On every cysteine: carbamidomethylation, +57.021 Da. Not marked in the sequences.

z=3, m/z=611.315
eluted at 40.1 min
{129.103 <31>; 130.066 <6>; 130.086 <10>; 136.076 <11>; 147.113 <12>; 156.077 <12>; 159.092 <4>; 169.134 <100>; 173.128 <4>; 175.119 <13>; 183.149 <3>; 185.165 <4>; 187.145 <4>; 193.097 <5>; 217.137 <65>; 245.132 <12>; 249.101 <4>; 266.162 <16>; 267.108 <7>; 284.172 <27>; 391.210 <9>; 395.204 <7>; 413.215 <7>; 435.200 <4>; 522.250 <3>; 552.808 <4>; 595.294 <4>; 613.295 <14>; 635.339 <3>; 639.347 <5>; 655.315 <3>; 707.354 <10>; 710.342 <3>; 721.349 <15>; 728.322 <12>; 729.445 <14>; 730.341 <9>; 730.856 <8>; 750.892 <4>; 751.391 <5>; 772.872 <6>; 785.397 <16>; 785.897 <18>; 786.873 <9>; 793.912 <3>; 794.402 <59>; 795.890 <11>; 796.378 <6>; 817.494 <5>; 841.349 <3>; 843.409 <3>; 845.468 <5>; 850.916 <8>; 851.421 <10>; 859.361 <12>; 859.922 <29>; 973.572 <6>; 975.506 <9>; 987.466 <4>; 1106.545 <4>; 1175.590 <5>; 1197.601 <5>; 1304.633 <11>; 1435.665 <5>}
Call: LMSFRPIKMDAQ(deam)EHK
ID confidence: confident, 98%
Monoisotopic mass: 1830.9121 Da | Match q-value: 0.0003 | Source protein: Beta-crystallin B1 (CRYBB1, P53674) | Position in protein: 136-150 | Protein's organism: Homo sapiens | Measured neutral mass: 1830.923 Da | Residues whose order the peaks leave open: F4-R5, P6-I7, A11-Q12
Peak identities:
{129.103 <31> <y1-H2O>; 130.066 <6> <n/a>; 130.086 <10> <y1-NH3>; 136.076 <11> <n/a>; 147.113 <12> <y1>; 156.077 <12> <n/a>; 159.092 <4> <n/a>; 169.134 <100> <n/a>; 173.128 <4> <n/a>; 175.119 <13> <n/a>; 183.149 <3> <n/a>; 185.165 <4> <n/a>; 187.145 <4> <n/a>; 193.097 <5> <n/a>; 217.137 <65> <a2>; 245.132 <12> <b2>; 249.101 <4> <EH-H2O internal>; 266.162 <16> <y2-H2O>; 267.108 <7> <EH internal>; 284.172 <27> <y2>; 391.210 <9> <SFR internal>; 395.204 <7> <y3-H2O>; 413.215 <7> <y3>; 435.200 <4> <n/a>; 522.250 <3> <MSFR internal>; 552.808 <4> <b9 2+>; 595.294 <4> <n/a>; 613.295 <14> <y5>; 635.339 <3> <b5>; 639.347 <5> <n/a>; 655.315 <3> <n/a>; 707.354 <10> <n/a>; 710.342 <3> <n/a>; 721.349 <15> <n/a>; 728.322 <12> <y6>; 729.445 <14> <n/a>; 730.341 <9> <n/a>; 730.856 <8> <n/a>; 750.892 <4> <y12 2+>; 751.391 <5> <y12 2+ 13C>; 772.872 <6> <n/a>; 785.397 <16> <y13-H2O 2+>; 785.897 <18> <y13-NH3 2+>; 786.873 <9> <n/a>; 793.912 <3> <n/a>; 794.402 <59> <y13 2+>; 795.890 <11> <n/a>; 796.378 <6> <n/a>; 817.494 <5> <n/a>; 841.349 <3> <y7-H2O>; 843.409 <3> <b14 2+>; 845.468 <5> <b7>; 850.916 <8> <y14-H2O 2+>; 851.421 <10> <y14-H2O 2+ 13C>; 859.361 <12> <y7>; 859.922 <29> <y14 2+>; 973.572 <6> <b8>; 975.506 <9> <n/a>; 987.466 <4> <y8>; 1106.545 <4> <n/a>; 1175.590 <5> <n/a>; 1197.601 <5> <y10>; 1304.633 <11> <n/a>; 1435.665 <5> <n/a>}

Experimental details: Sample: Homo sapiens. Conditions of this sample: material: lens fiber cells; extract: urea-soluble fraction; lens region: inner nucleus. The protein sample was treated with trypsin for digestion. MS/MS on Q Exactive, fragmentation by HCD.